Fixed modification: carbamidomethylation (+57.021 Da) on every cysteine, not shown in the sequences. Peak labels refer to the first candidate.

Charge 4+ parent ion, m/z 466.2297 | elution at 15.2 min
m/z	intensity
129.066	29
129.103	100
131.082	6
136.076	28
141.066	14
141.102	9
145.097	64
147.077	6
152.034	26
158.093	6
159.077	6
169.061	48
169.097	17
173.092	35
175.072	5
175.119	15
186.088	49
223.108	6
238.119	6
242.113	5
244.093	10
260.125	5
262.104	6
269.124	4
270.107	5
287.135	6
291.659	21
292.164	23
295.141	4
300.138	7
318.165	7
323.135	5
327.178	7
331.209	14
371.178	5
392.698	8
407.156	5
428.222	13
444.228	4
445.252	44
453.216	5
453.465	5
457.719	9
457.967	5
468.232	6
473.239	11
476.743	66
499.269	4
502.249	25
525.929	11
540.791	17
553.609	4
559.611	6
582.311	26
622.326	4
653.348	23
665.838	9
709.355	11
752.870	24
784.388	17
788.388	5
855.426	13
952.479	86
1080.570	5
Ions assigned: 131.082 internal AS-CO, 136.076 immonium Y, 141.066 internal AS-H2O, 141.102 internal PA-CO, 145.097 internal TA-CO, 147.077 internal SS-CO, 158.093 a2, 159.077 internal AS, 169.061 b2-NH3, 169.097 internal PA, 173.092 internal TA, 175.072 internal SS, 175.119 y1, 186.088 b2, 242.113 internal TAS-H2O, 244.093 internal SSS-H2O, 260.125 internal TAS, 262.104 internal SSS, 269.124 b3-H2O, 270.107 b3-NH3, 287.135 b3, 291.659 y5 2+, 292.164 internal YK, 300.138 internal PAM, 318.165 y9 3+, 327.178 y6 2+, 331.209 y3, 371.178 internal PAMA, 392.698 y7 2+, 444.228 y12 3+, 445.252 y4, 468.232 y9-NH3 2+, 473.239 y13 3+, 476.743 y9 2+, 502.249 y14 3+, 525.929 y15 3+, 540.791 y10 2+, 559.611 y16 3+, 582.311 y5, 622.326 y11 2+, 653.348 y6, 665.838 y12 2+, 709.355 y13 2+, 752.870 y14 2+, 784.388 y7, 788.388 y15 2+, 855.426 y8, 952.479 y9, 1080.570 y10
Top hit: GQTASSSYKPAMAHNGVR
Certainty: 99%
Other candidates: none
Modifications: none; Cleavages seen: 15 of 17; Taxon: Paracoccus denitrificans; Stretches of unproven order: G1-Q2, G16-V17

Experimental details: Species of origin: Paracoccus denitrificans PD1222. Sample details: strain: PD1222; material: cells; time: mid-exponential phase; extract: SDS lysate, tryptic peptides (SP3). The sample was digested using trypsin. Data were collected on Q Exactive.